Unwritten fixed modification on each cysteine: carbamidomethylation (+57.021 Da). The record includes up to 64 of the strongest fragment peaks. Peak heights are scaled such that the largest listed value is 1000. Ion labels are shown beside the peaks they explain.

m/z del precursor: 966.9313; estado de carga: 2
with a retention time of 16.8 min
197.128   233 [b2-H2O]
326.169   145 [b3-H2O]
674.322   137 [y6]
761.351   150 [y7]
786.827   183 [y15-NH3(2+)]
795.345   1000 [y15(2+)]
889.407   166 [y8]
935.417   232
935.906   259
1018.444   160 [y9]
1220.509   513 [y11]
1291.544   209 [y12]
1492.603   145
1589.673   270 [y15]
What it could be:
#1 ITEPSNASDEQSNANNNK (prob. 0.90)
PTMs: none; Formula: C75H121N25O35; Calculated mass: 1931.8457 Da; Precursor error: +1.2 ppm; Share of listed intensity explained: 83%; Precursor neutral mass: 1931.848 Da

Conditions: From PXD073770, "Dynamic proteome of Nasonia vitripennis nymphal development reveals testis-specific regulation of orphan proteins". The analysed material came from Nasonia vitripennis. Peptides were produced with trypsin as the protease. The instrument used was Q Exactive HF.